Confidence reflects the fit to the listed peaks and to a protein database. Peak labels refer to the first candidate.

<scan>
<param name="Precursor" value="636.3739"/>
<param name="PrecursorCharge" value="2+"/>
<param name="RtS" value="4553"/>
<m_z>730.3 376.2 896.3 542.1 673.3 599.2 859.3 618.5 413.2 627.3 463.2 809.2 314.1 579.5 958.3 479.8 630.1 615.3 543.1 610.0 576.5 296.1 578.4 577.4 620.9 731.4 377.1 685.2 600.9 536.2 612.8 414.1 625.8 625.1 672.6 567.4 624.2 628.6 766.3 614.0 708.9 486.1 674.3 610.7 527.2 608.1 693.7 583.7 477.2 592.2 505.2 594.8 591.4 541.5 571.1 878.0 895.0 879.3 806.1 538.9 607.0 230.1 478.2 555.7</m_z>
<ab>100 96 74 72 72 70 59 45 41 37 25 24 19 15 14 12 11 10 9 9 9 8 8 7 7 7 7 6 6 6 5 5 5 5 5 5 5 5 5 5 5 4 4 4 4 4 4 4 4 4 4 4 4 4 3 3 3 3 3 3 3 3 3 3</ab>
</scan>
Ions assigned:
| m/z | ion |
|---|---|
| 376.2 | y1 |
| 463.2 | y2 |
| 673.3 | y4 |
| 730.3 | y5 |
| 859.3 | y6 |
| 958.3 | y7 |
| 479.8 | y7++ |
| 536.2 | y8++ |
| 314.1 | b3 |
| 413.2 | b4 |
| 542.1 | b5 |
| 599.2 | b6 |
| 809.2 | b8 |
| 896.3 | b9 |
| 296.1 | b3-H2O |
| 627.3 | precursor-H2O++ |
| 377.1 | y1 iso1 |
| 414.1 | b4 iso1 |
| 543.1 | b5 iso1 |
| 674.3 | y4 iso1 |
| 731.4 | y5 iso1 |
Likeliest peptide: (ac)-ASIVEGPLSK(tmt) - 0.99
PTMs: acetylation on the N-terminus and a TMT 6/10/11-plex tag on K10; Molecular formula: C54[13C]4H99N12[15N]O18; Calculated monoisotopic mass: 1270.7336 Da; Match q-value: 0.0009; Source protein: Oxysterol-binding protein-related protein 9 (Osbpl9, A2A8Z1); Species: Mus musculus; Observed mass: 1270.733 Da; Order not shown by the fragments: A1-S2, P7-L8

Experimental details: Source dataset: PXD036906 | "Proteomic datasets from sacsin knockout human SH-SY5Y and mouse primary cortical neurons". Sample from Mus musculus. Cleaved with trypsin. Frag. method: CID. Fragment m/z values are accurate only to about 0.5.